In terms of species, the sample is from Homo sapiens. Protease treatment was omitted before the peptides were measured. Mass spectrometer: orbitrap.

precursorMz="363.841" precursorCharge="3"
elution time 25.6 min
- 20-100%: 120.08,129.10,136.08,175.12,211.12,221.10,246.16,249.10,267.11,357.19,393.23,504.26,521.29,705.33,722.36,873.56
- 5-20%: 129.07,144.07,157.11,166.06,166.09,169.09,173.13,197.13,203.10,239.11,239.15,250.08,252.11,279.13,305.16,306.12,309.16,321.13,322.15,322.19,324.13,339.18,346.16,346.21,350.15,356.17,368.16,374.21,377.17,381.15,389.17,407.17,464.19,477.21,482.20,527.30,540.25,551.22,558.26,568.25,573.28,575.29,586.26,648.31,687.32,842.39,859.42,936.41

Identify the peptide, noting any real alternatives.
TEHGGSQARF [very high]

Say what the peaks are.
504.26 → y4-17
393.23 → y3
120.08 → immonium F
705.33 → y7-17
249.10 → internal EH-18
267.11 → internal EH
722.36 → y7
521.29 → y4
322.19 → y2
842.39 → y8-17
305.16 → y2-17
166.09 → y1
306.12 → internal EHG-18
368.16 → b3
203.10 → a2
252.11 → internal HGG
350.15 → b3-18
551.22 → b6-18
464.19 → b5-18
859.42 → y8
482.20 → b5
324.13 → internal EHG
381.15 → internal EHGG
648.31 → y6-17
407.17 → b4-18
239.11 → internal EH-28

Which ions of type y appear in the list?
y1, y2, y3, y4, y7 and y8.

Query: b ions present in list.
b3 and b5.

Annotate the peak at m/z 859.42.
Peak at m/z 859.42, assigned y8: the last 8 residues (HGGSQARF), charge 1+.